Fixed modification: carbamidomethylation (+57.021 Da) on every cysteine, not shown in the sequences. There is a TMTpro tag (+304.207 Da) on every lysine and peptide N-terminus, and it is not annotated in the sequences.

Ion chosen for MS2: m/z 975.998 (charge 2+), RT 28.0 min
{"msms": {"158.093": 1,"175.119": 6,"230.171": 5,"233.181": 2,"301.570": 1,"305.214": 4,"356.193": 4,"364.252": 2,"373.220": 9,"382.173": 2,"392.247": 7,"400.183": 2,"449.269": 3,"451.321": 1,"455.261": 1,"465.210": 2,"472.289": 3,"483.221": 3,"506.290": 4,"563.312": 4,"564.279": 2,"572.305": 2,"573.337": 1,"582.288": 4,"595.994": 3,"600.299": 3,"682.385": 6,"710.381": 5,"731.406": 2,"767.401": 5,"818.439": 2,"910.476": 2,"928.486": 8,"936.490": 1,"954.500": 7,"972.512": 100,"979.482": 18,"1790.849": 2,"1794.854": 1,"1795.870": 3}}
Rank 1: SGGGFGPDPGSGTTVPTR - 0.99
Monoisotopic mass: 1949.9768 Da; Matched intensity: 81%; Backbone bonds with an ion: 13 of 17; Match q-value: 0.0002; Protein match: SUMO specific peptidase 3 (Senp3, A0A8I6AGU4); Residues: 42-59; Taxon: Rattus norvegicus; Observed mass: 1949.981 Da; Residues whose order the peaks leave open: P7-D8, P9-G10, G12-T13, P16-T17
Fragment ions:
* 158.093 = y1-NH3+
* 175.119 = y1+
* 305.214 = cleaved tag
* 356.193 = y3-NH3+
* 364.252 = a1+
* 373.220 = y3+
* 392.247 = b1+
* 400.183 = int(PGSGT)
* 449.269 = b2+
* 455.261 = y4-NH3+
* 472.289 = y4+
* 506.290 = b3+
* 563.312 = b4+
* 573.337 = y5+
* 682.385 = a5+
* 710.381 = b5+
* 731.406 = y7+
* 767.401 = b6+
* 818.439 = y8+
* 954.500 = y10-H2O+
* 972.512 = y10+
* 979.482 = b8+

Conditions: Material from Rattus norvegicus was analysed. Conditions of this sample: material: whole brain. Cleavage enzyme: trypsin. Fragment spectra were generated by HCD and measured on Orbitrap Fusion.